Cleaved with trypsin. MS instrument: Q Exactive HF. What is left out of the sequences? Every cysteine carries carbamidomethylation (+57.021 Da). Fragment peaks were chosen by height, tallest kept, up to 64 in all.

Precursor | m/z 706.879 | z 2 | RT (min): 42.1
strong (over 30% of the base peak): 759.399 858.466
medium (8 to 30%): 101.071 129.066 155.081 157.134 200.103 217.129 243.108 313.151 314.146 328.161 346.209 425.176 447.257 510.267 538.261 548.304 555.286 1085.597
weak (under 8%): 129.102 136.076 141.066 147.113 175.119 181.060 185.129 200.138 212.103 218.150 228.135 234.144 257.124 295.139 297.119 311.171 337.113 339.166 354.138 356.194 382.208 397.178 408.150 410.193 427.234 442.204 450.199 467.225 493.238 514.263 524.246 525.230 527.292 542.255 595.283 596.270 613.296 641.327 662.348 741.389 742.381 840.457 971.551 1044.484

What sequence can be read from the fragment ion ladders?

The precursor has m/z 706.879 and charge 2+, which gives a neutral mass of 1411.743 Da.

y series read C-terminus first; origin at water plus a proton (19.018):
y1 147.113: +128.095 = K
y2 218.150: +71.037 = A
y(n) 346.209: +128.059 = tentatively Q, or A + G, order unknown
y(n) 447.257: +101.048 = T
y(n) 548.304: +101.047 = T
y(n) 662.348: +114.044 = N
y(n) 759.399: +97.051 = P
y(n) 858.466: +99.067 = V
y(n) 971.551: +113.085 = L/I
y(n) 1085.597: +114.046 = N
Interval from the last y ion to the full peptide (MH+): 327.15 = a gap, left open

b series, N-terminal residue first, counted from a proton (1.007):
b(n) 129.066: +128.059 = tentatively Q, or A + G, order unknown
b(n) 200.103: +71.037 = A
b(n) 328.161: +128.058 = Q
b(n) 442.204: +114.043 = N
b(n) 555.286: +113.082 = L/I

Sequence with mass gaps: {128.059}AQNLVPNTT{128.059}AK. Mass does not tell L from I, so L stands for either.

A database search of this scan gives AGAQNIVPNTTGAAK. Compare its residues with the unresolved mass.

128.059 = AG (calculated 128.059)
128.059 = GA (calculated 128.059)
Its calculated mass is 1411.742 Da, and the precursor gives 1411.743.

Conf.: confident
Peak assignments:
101.07: a2
129.07: b2
129.10: y1-H2O
147.11: y1
200.10: b3
200.14: y2-H2O
212.10: int PN
218.15: y2
228.14: int NI
243.11: int QN
257.12: int GAQ
295.14: int PNT-H2O
311.17: int VPN
313.15: int PNT
314.15: int AQN
328.16: b4
346.21: y4
356.19: int QNI
425.18: b5-NH3
442.20: b5
447.26: y5
527.29: a6
538.26: b6-NH3
542.26: int PNTTGA
548.30: y6
555.29: b6
662.35: y7
741.39: y8-H2O
759.40: y8
840.46: y9-H2O
858.47: y9
971.55: y10
1085.60: y11